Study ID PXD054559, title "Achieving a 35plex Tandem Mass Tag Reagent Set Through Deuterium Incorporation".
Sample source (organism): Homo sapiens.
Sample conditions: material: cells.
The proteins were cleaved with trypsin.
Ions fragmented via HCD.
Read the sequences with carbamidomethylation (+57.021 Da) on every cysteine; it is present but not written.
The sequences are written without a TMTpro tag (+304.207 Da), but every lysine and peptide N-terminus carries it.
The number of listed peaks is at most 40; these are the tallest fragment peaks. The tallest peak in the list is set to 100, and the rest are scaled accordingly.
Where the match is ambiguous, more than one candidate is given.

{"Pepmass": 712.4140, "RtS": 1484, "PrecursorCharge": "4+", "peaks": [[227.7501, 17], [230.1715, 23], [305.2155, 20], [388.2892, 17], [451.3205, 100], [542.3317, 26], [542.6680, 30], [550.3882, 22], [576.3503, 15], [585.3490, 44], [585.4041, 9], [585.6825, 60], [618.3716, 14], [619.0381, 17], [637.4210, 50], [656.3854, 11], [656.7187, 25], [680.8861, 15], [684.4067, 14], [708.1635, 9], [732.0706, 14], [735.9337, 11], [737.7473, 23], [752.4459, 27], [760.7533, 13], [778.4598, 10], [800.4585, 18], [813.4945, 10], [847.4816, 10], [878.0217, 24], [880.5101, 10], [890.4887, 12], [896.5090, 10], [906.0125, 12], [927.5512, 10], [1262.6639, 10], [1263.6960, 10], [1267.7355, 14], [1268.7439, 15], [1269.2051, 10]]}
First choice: KKPNEDEVNQDSVK [high, 99%]
Modifications: only the fixed ones | Elemental formula: C99[13C]28H212N24[15N]8O39 | Calculated monoisotopic mass: 2845.6292 Da | Cleavages seen: 8 of 13 | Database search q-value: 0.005 | Observed mass: 2845.627 Da | Order not fixed by the main ion series: K1-D6
Interpreted peaks: 451.3205 -> y1, 550.3882 -> y2, 637.4210 -> y3, 752.4459 -> y4, 880.5101 -> y5, 542.3317 -> b6+++, 585.3490 -> b7+++, 618.3716 -> b8+++, 656.3854 -> b9+++, 708.1635 -> p-NH3++++, 305.2155 -> whole tag, 542.6680 -> b6+++ isotope, 585.6825 -> b7+++ isotope, 656.7187 -> b9+++ isotope